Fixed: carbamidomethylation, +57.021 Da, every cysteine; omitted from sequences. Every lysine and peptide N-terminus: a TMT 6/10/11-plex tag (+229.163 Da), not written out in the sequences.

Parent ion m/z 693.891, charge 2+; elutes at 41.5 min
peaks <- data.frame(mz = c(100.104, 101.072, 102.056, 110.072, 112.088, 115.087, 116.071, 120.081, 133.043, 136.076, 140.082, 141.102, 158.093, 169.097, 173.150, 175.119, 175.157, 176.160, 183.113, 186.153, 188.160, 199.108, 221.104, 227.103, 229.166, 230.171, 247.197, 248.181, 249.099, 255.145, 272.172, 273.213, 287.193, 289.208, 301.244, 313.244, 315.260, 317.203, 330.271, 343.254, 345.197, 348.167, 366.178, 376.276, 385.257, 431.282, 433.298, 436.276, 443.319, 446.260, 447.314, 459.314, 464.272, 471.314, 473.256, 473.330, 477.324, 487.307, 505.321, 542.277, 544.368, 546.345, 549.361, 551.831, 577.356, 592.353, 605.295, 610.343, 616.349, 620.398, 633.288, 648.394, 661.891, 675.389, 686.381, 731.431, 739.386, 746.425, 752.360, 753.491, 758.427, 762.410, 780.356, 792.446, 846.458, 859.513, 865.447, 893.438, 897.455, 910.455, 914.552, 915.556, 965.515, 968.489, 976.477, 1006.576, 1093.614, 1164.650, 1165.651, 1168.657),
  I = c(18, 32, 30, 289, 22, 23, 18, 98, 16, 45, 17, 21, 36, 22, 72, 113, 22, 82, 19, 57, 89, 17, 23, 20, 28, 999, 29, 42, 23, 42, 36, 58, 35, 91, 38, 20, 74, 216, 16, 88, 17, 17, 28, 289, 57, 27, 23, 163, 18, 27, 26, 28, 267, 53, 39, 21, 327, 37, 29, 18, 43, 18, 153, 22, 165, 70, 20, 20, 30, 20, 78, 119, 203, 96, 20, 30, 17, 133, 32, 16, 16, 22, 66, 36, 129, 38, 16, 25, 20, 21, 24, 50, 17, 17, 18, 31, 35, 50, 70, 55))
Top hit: SFIAM(ox)DTK
Confidence in the match: very strong
Other possibilities: none
PTMs: oxidation on M5
Chemical formula: C56[13C]8H105N11[15N]2O18S
Theoretical neutral mass: 1385.7630 Da
Cleavages seen: 7 of 7
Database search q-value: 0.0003
Source protein: von Willebrand factor A domain-containing protein 8 (Vwa8, Q8CC88)
Protein's organism: Mus musculus
Precursor neutral mass: 1385.767 Da
Assigned peaks: 230.171 [cleaved tag]; 477.324 [y2]; 376.276 [y1]; 464.272 [b2]; 317.203 [b1]; 661.891 [parent-CH4SO++]; 577.356 [b3]; 436.276 [a2]; 549.361 [a3]; 746.425 [y5-CH4SO]; 846.458 [b6-CH4SO]; 648.394 [b4]; 120.081 [immonium F]; 675.389 [y4-CH4SO]; 289.208 [a1]; 592.353 [y3]; 859.513 [y6-CH4SO]; 1006.576 [y7-CH4SO]; 731.431 [b5-CH4SO]; 459.314 [y2-H2O]; 446.260 [b2-H2O]; 910.455 [b6]; 620.398 [a4]; 739.386 [y4]

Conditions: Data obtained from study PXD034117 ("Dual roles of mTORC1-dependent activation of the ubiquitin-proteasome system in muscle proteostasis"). The origin of the sample is Mus musculus. Sample details: material: skeletal muscle. Proteins were digested with trypsin. Acquired on Q Exactive HF.